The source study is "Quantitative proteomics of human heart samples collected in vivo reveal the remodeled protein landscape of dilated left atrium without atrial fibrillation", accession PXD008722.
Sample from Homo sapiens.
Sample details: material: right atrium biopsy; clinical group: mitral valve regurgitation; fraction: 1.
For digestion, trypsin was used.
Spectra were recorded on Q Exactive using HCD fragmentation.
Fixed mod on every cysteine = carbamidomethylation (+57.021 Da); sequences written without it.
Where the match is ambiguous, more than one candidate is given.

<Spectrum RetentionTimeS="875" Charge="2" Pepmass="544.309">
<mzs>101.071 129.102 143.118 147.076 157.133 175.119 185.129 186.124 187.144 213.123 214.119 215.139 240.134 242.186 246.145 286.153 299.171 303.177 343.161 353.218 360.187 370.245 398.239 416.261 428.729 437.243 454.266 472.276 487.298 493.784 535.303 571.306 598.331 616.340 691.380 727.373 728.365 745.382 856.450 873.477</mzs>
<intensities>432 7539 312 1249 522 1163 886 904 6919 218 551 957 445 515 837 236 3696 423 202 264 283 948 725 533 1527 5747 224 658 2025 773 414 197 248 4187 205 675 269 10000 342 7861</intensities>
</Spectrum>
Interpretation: TLKEEALQR
Conf.: 99%
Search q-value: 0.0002
Ion assignments: 175.119 = y1, 303.177 = y2, 416.261 = y3, 487.298 = y4, 616.340 = y5, 745.382 = y6, 873.477 = y7, 437.243 = y7 2+, 493.784 = y8 2+, 215.139 = b2, 472.276 = b4, 286.153 = y2-NH3, 598.331 = y5-H2O, 727.373 = y6-H2O, 856.450 = y7-NH3, 428.729 = y7-NH3 2+, 454.266 = b4-H2O, 187.144 = a2, 535.303 = precursor-H2O 2+, 157.133 = AL-CO internal, 185.129 = AL internal, 242.186 = LK internal, 101.071 = Q immonium